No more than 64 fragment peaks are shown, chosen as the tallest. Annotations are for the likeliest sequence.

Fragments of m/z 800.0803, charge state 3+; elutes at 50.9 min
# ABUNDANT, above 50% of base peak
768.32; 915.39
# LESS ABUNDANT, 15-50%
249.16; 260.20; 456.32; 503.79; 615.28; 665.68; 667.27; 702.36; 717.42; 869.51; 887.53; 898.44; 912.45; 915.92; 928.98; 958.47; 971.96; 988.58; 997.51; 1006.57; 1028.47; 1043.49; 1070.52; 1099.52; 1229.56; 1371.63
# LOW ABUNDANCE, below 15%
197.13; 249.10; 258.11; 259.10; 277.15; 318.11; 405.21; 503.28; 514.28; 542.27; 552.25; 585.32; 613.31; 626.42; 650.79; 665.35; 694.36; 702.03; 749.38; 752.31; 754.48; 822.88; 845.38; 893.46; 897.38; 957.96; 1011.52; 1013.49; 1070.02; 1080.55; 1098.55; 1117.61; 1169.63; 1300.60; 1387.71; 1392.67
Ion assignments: 456.32 y4 | 971.96 b17^2+ | 869.51 y8 | 997.51 y18^2+ | 1006.57 y9 | 898.44 b8 | 928.98 y17^2+ | 665.68 y18^3+ M+1 | 503.79 y9^2+ | 1070.52 b19^2+ M+1 | 1169.63 y10 | 665.35 y18^3+ | 613.31 b5 | 277.15 b2 | 893.46 y16^2+ | 542.27 b4 | 258.11 internal ADA | 585.32 y10^2+ | 405.21 b3 | 1387.71 y12 | 1070.02 b19^2+ | 1011.52 b9 | 514.28 a4 | 754.48 y7 | 1392.67 b12 | 626.42 y6 | 1080.55 b10-18 | 694.36 y12^2+ | 822.88 b14^2+ | 1098.55 b10
Peptide matches:
* YLQHADAVLSMYHDQGLPVLK (99%)
Molecular formula: C109H168N28O31S | Calculated mass: 2397.2151 Da | Mass error: +1.7 ppm | Share of listed intensity explained: 38% | Protein match: 4-hydroxythreonine-4-phosphate dehydrogenase (pdxA, A0A6L9JJT4) | Location: 263-283 | Precursor neutral mass: 2397.219 Da

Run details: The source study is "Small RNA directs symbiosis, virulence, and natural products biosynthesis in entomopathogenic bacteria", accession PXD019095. Derived from Photorhabdus laumondii. For digestion, trypsin was used. Instrument: Q Exactive.